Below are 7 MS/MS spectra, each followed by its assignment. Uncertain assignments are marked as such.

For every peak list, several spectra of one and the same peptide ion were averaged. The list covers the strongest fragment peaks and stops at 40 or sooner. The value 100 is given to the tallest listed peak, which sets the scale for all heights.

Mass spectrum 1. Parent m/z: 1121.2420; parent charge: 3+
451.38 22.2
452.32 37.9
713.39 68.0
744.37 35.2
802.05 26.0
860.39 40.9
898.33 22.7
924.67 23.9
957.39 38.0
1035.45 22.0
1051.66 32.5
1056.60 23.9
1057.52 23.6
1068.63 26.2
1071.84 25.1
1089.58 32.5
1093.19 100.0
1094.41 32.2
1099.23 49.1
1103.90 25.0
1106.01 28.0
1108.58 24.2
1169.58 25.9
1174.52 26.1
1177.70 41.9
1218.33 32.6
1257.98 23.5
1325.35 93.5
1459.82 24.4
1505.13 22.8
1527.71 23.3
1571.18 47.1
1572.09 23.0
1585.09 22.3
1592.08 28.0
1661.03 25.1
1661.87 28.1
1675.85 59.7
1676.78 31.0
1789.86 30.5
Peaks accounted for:
b17^2+: 1093.19
b21^2+: 1325.35
y7: 713.39
y11: 1177.70
y8: 860.39
b6-NH3: 957.39
y14^2+: 744.37
b8: 1174.52
y15^2+: 802.05
Candidates, best first:
1) [+304.2054]-Q[-17.0265]VVSLC[+57.0215]Q[+0.9840]APFLLDDPNVGM[+15.9949]IFPADAIAR [90%]

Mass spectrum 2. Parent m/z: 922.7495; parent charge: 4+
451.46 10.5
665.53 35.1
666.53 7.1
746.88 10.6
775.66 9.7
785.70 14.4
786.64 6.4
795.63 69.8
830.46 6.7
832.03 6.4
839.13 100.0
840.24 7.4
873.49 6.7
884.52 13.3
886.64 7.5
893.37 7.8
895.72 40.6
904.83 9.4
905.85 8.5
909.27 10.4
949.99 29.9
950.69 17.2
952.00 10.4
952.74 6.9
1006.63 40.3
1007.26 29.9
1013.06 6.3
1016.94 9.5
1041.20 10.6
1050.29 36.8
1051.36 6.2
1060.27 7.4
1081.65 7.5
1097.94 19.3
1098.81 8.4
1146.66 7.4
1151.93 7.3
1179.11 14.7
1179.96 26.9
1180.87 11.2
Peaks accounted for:
b11^2+: 665.53
y19^2+: 1179.96
y1: 451.46
b13^2+ or y5-H2O: 775.66
Candidates, best first:
1) [+304.2054]-VVSVGDGIAQVYGLNEIQ[+0.9840]AGEMVLFAN[+0.9840]GVK[+304.2054] [20%]
2) [+304.2054]-VVSVGDGIAQVYGLN[+0.9840]EIQAGEMVLFAN[+0.9840]GVK[+304.2054] [20%]
3) [+304.2054]-VVSVGDGIAQ[+0.9840]VYGLNEIQAGEMVLFAN[+0.9840]GVK[+304.2054] [10%]
4) [+304.2054]-VVSVGDGIAQVYGLN[+0.9840]EIQ[+0.9840]AGEMVLFANGVK[+304.2054] [5%]
5) something unlisted [45%]

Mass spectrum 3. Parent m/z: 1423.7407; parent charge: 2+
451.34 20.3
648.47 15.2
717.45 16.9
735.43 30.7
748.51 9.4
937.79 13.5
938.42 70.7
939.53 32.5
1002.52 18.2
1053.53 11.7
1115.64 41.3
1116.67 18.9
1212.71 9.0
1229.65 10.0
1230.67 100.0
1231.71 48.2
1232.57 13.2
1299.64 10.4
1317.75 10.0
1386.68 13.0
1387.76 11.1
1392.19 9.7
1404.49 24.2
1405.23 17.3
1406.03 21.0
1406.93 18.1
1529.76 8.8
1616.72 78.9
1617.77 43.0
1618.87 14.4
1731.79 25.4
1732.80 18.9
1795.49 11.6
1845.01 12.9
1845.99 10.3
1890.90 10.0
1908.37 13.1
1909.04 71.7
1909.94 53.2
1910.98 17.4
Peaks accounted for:
b9: 1230.67
y11: 1616.72
b15: 1909.04
y5: 938.42
b15 iso1: 1909.94
b9 iso1: 1231.71
y11 iso1: 1617.77
b8: 1115.64
y5 iso1: 939.53
b4: 735.43
y12: 1731.79
y1: 451.34
b8 iso1: 1116.67
y12 iso1: 1732.80
b7: 1002.52
b4-H2O: 717.45
b3: 648.47
b11-H2O: 1386.68
y13: 1845.01
y6: 1053.53
b11-H2O iso1: 1387.76
b10-H2O: 1299.64
y13 iso1: 1845.99
b10: 1317.75
b15-H2O: 1890.90
b9-H2O: 1212.71
y10: 1529.76
Candidates, best first:
1) [+304.2054]-LTESPGLIN[+0.9840]SSPYEDGWMIK[+304.2054] [99%]

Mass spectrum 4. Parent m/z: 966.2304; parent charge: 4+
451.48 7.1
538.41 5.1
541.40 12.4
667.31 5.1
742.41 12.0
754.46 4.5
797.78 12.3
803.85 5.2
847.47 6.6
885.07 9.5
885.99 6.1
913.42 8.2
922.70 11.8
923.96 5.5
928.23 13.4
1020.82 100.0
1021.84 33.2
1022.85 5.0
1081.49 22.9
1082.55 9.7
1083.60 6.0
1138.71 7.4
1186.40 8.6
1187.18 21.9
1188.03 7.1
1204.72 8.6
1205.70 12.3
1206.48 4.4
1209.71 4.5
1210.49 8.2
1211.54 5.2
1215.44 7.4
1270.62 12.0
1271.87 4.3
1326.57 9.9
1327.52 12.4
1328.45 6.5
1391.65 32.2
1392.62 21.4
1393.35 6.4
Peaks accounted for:
b15^2+: 1020.82
b22^2+: 1391.65
y7: 1081.49
y7^2+: 541.40
b13^2+: 922.70
b21^2+: 1326.57
y7 iso1: 1082.55
b19^2+: 1204.72
y8: 1210.49
y1: 451.48
y8 iso1: 1211.54
y3: 667.31
y2: 538.41
y4: 754.46
Candidates, best first:
1) [+304.2054]-LMDYGFHGPTM[+15.9949]SWPVPGTLMIEPTESESK[+304.2054] [40%]
2) [+304.2054]-LM[+15.9949]DYGFHGPTMSWPVPGTLMIEPTESESK[+304.2054] [30%]
3) [+304.2054]-LMDYGFHGPTMSW[+15.9949]PVPGTLMIEPTESESK[+304.2054] [15%]

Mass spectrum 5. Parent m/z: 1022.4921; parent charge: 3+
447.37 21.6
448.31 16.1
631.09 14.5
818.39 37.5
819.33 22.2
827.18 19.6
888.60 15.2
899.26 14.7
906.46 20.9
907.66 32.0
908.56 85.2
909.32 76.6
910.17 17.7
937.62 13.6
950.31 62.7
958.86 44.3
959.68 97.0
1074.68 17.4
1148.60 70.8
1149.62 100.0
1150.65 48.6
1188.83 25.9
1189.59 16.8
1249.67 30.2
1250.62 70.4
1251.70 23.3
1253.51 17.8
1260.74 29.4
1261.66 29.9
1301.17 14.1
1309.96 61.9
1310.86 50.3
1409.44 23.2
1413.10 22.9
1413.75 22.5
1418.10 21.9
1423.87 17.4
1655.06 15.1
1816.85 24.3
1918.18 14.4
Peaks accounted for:
b13^2+: 959.68
y10: 1148.60
b19^2+: 1309.96
b11-H2O^2+: 818.39
y11: 1249.67
b8: 1260.74
b12: 1816.85
b21^2+: 1418.10
y4: 447.37
b5: 906.46
b18^2+: 1253.51
b9: 1423.87
b7: 1074.68
y8: 888.60
b8^2+: 631.09
b13: 1918.18
b19-H2O^2+: 1301.17
Candidates, best first:
1) [+304.2054]-NIMENPAWYTQ[+0.9840]YTPYQAEISQGR [45%]
2) [+304.2054]-NIMENPAWYTQYTPYQ[+0.9840]AEISQGR [30%]
3) [+304.2054]-NIMENPAWYTQYTPYQAEISQ[+0.9840]GR [5%]
4) something unlisted [20%]

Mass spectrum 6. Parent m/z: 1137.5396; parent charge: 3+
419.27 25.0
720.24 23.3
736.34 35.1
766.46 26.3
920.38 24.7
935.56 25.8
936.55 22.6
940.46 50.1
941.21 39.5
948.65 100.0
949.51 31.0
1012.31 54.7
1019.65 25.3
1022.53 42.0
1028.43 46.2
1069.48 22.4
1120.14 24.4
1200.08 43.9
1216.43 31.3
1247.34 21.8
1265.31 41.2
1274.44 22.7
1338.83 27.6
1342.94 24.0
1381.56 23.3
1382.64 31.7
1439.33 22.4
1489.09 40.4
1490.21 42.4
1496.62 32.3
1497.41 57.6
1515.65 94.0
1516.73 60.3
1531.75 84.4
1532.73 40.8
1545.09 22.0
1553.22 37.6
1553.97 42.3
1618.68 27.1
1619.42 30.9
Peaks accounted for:
y17^2+: 948.65
b11: 1515.65
b11 iso1: 1516.73
b6: 1012.31
b16^2+: 1028.43
y22^2+: 1200.08
y9: 1022.53
b25^2+: 1489.09
y6: 736.34
b27^2+: 1618.68
y8: 935.56
b16-H2O^2+: 1019.65
y16^2+: 920.38
b23^2+: 1381.56
b21^2+: 1274.44
b24^2+: 1439.33
b7: 1069.48
b26^2+: 1545.09
Candidates, best first:
1) [+304.2054]-QMVTTFGMSDIGPWSLMDSSAQSDVIM[+15.9949]R [85%]
2) something unlisted [15%]

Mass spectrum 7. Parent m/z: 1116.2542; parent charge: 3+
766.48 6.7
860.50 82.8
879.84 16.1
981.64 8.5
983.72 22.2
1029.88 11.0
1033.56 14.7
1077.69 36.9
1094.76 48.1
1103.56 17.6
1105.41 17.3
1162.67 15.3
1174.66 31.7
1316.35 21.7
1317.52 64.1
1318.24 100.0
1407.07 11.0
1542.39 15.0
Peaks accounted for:
y8: 860.50
b21^2+: 1317.52
b8: 1174.66
b7: 1103.56
b26-H2O^2+: 1542.39
y19-H2O^2+ or y19-NH3^2+: 1029.88
b11^2+: 766.48
Candidates, best first:
1) [+304.2054]-QVVALC[+57.0215]QAPFLLDDPN[+0.9840]VGMLFPADAIAR [60%]
2) something unlisted [40%]

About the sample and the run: Sampled organism(s): Arabidopsis thaliana. Fragmentation | CID. MS2 resolution: low (0.5 m/z tolerance).